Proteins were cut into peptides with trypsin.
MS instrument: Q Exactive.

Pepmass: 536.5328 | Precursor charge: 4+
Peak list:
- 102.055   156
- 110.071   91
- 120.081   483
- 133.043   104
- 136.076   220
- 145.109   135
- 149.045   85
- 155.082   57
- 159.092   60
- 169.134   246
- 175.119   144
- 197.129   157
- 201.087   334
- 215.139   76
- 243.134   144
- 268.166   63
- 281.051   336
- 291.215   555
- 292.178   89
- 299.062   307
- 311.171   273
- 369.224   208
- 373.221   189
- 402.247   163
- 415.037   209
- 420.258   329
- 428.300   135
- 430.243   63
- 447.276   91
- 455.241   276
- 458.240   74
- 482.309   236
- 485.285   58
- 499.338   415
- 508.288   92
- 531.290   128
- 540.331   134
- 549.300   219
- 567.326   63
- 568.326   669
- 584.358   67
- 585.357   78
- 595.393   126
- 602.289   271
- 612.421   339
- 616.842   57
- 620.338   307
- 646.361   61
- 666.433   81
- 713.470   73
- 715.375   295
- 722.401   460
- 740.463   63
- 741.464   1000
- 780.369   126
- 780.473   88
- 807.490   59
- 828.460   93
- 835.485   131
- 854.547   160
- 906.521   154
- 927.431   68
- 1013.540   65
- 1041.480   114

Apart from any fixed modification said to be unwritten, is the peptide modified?
The answer is yes: an iTRAQ 4-plex tag on the N-terminus, carbamidomethylation on C12 and an iTRAQ 4-plex tag on K16.

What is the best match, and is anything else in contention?
[+144.1021]-FYLPGLAPVNFC[+57.0215]AEEK[+144.1021] (very high, 99%)

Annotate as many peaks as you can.
imm. E (102.055), imm. F (120.081), imm. C(cam) (133.043), imm. Y (136.076), whole tag (145.109), LPG internal (268.166), y1 (291.215), b1 (292.178), PVN internal (311.171), y2-H2O (402.247), y2 (420.258), b2 (455.241), PVNF internal (458.240), y3-H2O (531.290), a3 (540.331), y3 (549.300), b3 (568.326), y4 (620.338), b5 (722.401), y5 (780.369), a6 (807.490), b6 (835.485), b7 (906.521), y6 (927.431), y7 (1041.480)